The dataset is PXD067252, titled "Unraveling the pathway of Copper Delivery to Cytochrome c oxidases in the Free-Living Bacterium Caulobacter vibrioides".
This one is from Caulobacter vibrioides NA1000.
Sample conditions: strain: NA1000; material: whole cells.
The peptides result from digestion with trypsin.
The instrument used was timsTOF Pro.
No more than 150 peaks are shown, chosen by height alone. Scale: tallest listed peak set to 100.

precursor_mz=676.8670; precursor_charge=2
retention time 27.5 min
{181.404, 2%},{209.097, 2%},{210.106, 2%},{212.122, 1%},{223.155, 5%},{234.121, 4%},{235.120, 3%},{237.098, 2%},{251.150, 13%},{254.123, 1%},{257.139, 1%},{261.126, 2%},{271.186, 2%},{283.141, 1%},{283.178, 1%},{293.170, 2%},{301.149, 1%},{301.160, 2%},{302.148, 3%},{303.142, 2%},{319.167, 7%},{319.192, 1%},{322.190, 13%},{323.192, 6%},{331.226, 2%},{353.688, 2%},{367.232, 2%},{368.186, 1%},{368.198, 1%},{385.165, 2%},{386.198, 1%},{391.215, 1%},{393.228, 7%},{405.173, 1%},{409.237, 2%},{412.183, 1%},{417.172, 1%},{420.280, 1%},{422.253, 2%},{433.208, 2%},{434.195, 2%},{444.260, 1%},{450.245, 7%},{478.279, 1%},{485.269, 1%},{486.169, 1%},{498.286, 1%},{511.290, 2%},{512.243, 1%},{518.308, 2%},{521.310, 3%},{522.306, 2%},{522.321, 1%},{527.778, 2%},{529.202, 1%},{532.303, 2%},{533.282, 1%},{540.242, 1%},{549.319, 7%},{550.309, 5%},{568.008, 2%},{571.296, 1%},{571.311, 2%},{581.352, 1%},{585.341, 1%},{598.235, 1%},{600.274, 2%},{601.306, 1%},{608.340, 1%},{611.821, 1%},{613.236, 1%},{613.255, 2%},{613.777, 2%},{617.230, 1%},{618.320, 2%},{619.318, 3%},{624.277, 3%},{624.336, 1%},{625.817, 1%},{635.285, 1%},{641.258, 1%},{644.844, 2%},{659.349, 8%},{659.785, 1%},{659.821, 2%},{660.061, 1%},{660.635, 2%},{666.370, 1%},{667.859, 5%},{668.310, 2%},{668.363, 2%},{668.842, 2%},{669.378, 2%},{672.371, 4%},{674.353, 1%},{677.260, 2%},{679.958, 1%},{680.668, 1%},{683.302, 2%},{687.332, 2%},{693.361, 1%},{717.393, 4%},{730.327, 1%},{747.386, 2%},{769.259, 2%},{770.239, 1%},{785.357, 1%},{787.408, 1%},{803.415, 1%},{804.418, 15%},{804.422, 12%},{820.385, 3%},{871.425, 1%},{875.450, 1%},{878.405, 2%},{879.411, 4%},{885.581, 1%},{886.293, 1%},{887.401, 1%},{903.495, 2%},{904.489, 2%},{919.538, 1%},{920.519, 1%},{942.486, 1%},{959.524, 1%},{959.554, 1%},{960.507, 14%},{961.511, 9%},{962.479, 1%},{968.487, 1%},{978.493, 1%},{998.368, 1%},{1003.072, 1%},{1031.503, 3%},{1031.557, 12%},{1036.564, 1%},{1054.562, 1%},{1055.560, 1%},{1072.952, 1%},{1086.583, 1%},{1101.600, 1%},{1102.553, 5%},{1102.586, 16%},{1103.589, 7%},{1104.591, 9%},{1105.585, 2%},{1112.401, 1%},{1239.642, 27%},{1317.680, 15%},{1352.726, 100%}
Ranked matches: {"LHAAGVSVAIN[Deamidated]GSR": "99%"}
Formula: C57H97N19O19 | Backbone bonds with an ion: 10 of 13 | Protein match: Imidazolonepropionase related amidohydrolase (CCNA_02051, A0A0H3C8U8) | Location: 333-346
What each peak is:
- 223.155: a(2)
- 251.150: b(2)
- 301.160: y(3)-H2O
- 302.148: y(3)-NH3
- 319.167: y(3)
- 322.190: b(3)
- 323.192: b(3) M+1
- 393.228: b(4)
- 417.172: y(4)-NH3
- 422.253: a(5)
- 434.195: y(4)
- 450.245: b(5)
- 549.319: b(6)
- 601.306: y(6)-NH3
- 611.821: y(13)-NH3++
- 618.320: y(6)
- 667.859: prec-H2O++
- 668.363: prec-H2O++ M+1
- 717.393: y(7)
- 787.408: y(8)-NH3
- 804.422: y(8)
- 903.495: y(9)
- 919.538: b(10)
- 942.486: y(10)-H2O
- 960.507: y(10)
- 961.511: y(10) M+1
- 1031.557: y(11)
- 1102.586: y(12)
- 1103.589: y(12) M+1
- 1104.591: y(12) M+2
- 1105.585: y(12) M+3
- 1239.642: y(13)
- 1352.726: prec